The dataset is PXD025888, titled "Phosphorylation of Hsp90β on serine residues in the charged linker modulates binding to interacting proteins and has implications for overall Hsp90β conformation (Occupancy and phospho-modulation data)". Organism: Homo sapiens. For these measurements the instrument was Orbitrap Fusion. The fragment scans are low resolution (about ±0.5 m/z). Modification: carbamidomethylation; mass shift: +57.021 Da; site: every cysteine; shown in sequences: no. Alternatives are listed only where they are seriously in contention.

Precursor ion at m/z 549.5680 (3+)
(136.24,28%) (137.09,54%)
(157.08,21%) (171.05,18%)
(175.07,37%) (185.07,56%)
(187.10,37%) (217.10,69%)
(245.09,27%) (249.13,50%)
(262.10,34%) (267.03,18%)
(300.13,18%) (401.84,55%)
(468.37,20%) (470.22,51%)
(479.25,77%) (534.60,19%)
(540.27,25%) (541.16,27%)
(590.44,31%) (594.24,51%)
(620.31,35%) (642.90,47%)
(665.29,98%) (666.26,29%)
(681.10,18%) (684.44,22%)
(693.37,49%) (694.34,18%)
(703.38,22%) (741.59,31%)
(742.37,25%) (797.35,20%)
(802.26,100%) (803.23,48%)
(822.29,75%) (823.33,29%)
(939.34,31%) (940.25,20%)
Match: FNTSEEHHADMYR[+10.0083] (prob. 99%)
Modified residues: a heavy SILAC label on R13 | Theoretical neutral mass: 1645.6819 Da | Mass error: +0.2 ppm | Explained intensity: 55% | Cleavages seen: 9 of 12 | Organism: Homo sapiens | Measured neutral mass: 1645.682 Da | Order not shown by the fragments: F1-N2, S4-E5, M11-Y12
Interpreted peaks:
(136.24,28%)[immonium Y] (137.09,54%)[?]
(157.08,21%)[?] (171.05,18%)[?]
(175.07,37%)[?] (185.07,56%)[y1]
(187.10,37%)[?] (217.10,69%)[?]
(245.09,27%)[b2-NH3] (249.13,50%)[?]
(262.10,34%)[b2] (267.03,18%)[?]
(300.13,18%)[?] (401.84,55%)[y6++]
(468.37,20%)[?] (470.22,51%)[y7++]
(479.25,77%)[y3] (534.60,19%)[y8++]
(540.27,25%)[?] (541.16,27%)[?]
(590.44,31%)[?] (594.24,51%)[y4]
(620.31,35%)[?] (642.90,47%)[y10++]
(665.29,98%)[y5] (666.26,29%)[y5 M+1]
(681.10,18%)[?] (684.44,22%)[y11-H2O++]
(693.37,49%)[y11++] (694.34,18%)[?]
(703.38,22%)[?] (741.59,31%)[?]
(742.37,25%)[?] (797.35,20%)[?]
(802.26,100%)[y6] (803.23,48%)[y6 M+1]
(822.29,75%)[?] (823.33,29%)[?]
(939.34,31%)[y7] (940.25,20%)[y7 M+1]